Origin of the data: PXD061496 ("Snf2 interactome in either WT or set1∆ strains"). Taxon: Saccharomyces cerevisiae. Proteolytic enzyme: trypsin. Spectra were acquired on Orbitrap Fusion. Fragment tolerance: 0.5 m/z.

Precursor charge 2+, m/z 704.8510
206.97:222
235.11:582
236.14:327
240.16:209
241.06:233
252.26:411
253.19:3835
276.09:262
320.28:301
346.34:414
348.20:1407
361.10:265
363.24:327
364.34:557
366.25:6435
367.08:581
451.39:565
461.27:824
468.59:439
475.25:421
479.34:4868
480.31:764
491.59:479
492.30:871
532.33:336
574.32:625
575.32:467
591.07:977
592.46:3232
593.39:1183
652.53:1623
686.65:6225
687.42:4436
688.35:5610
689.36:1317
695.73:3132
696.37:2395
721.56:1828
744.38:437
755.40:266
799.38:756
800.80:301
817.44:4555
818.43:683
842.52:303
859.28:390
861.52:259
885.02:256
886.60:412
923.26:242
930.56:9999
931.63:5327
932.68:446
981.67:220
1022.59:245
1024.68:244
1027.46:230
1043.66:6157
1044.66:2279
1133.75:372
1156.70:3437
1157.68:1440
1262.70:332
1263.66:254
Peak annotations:
y5: 688.35
y6 +E: 817.44
y7 +I: 930.56
y8 +I: 1043.66
y9 +L: 1156.70
b2 +DH: 253.19
b3 +L: 366.25
b4 +I: 479.34
b5 +I: 592.46
b6 +E: 721.56
b9 +PE[+57.0215]E: 1133.75
b10 +E: 1262.70
y6-H2O: 799.38
b2-H2O: 235.11
b3-H2O: 348.20
b4-H2O: 461.27
a4: 451.39
precursor-H2O^2+: 695.73
b3 isotope: 367.08
b4 isotope: 480.31
b5 isotope: 593.39
y5 isotope: 689.36
y7 isotope: 931.63
y8 isotope: 1044.66
y9 isotope: 1157.68
b10 isotope: 1263.66
Assignment: DHLIIEPE[+57.0215]EEK (0.35); DHLIIEPEE[+57.0215]EK (0.35)